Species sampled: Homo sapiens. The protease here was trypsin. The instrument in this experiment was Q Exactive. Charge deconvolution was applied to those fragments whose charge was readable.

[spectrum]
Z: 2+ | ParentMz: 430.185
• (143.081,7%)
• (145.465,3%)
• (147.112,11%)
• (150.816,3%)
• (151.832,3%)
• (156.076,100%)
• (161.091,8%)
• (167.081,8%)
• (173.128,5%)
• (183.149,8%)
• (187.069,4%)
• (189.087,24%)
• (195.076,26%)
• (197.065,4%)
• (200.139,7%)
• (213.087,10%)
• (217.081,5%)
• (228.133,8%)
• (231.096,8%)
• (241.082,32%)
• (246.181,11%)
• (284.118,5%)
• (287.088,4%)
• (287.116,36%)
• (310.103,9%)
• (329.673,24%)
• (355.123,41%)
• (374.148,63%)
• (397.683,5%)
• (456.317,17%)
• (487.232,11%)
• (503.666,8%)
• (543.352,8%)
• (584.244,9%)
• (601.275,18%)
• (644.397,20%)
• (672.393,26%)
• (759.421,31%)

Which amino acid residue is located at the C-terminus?
It is histidine (H).

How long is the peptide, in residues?
Number of residues: 7.

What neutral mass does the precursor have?
858.355 Da. Working: subtract the proton mass 1.00728 from the m/z, then multiply by 2.

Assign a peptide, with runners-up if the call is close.
EENLSMH (0.99)

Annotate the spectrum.
156.08 (y1+), 287.12 (y2+), 374.15 (y3+), 487.23 (y4+), 601.28 (y5+), 584.24 (y5-NH3+), 241.08 (b2-H2O+), 355.12 (b3-H2O+), 231.10 (a2+), 200.14 (int NL-CO), 228.13 (int NL)

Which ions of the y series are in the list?
y1, y2, y3, y4 and y5.

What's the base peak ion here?
m/z 156.076 represents y1+, namely the last residue (H), charge 1+.

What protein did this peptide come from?
Isoform 2 of Tropomyosin alpha-1 chain (TPM1, P09493-2), residues 209 to 215; the same sequence is also encoded elsewhere (other genes: 1).

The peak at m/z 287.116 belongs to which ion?
The peak at m/z 287.116 is assigned to y2+, which represents the last 2 residues (MH), charge 1+.